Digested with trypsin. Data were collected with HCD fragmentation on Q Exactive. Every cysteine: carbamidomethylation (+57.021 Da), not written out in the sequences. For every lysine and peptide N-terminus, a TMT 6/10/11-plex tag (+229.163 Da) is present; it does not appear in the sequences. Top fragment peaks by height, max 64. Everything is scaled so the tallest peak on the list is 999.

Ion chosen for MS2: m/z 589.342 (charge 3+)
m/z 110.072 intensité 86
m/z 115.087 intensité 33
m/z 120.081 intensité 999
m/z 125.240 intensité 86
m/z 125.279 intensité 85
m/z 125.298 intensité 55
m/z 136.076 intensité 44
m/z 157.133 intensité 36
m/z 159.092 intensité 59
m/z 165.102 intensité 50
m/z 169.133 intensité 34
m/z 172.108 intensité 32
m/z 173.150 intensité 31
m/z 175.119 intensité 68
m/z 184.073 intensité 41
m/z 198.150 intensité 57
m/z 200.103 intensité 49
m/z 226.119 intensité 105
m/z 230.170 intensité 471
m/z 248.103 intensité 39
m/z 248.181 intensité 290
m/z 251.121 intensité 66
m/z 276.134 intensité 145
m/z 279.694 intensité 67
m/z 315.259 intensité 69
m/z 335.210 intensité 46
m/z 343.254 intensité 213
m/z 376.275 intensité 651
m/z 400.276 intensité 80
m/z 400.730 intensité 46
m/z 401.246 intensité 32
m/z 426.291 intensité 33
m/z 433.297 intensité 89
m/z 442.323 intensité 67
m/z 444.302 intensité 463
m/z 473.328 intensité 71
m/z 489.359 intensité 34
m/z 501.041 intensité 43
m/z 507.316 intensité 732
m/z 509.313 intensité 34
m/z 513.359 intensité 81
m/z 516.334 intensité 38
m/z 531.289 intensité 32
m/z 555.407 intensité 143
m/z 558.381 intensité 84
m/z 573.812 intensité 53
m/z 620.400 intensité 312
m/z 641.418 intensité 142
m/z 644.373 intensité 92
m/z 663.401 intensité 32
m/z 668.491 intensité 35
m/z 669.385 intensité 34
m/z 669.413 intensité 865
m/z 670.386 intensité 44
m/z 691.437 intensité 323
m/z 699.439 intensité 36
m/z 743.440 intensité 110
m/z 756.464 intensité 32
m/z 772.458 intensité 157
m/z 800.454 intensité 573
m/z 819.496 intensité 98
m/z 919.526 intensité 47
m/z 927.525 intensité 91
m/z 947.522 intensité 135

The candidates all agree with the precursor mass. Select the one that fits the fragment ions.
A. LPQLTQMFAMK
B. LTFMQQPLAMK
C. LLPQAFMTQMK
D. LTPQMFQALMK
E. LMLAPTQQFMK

Option D.

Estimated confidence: 99%
Identified fragments:
y1 +K	376.275
y2 +M	507.316
y3 +L	620.400
y4 +A	691.437
y5 +Q	819.496
b1 +L	343.254
b2 +T	444.302
b4 +PQ	669.413
b5 +M	800.454
b6 +F	947.522
b2-H2O	426.291
a1	315.259
a3	513.359
a4	641.418
a5	772.458
a6	919.526
internal-QA-CO	172.108
internal-QA	200.103
internal-PQ	226.119
internal-FQ	276.134
imm(F)	120.081
intact tag	230.170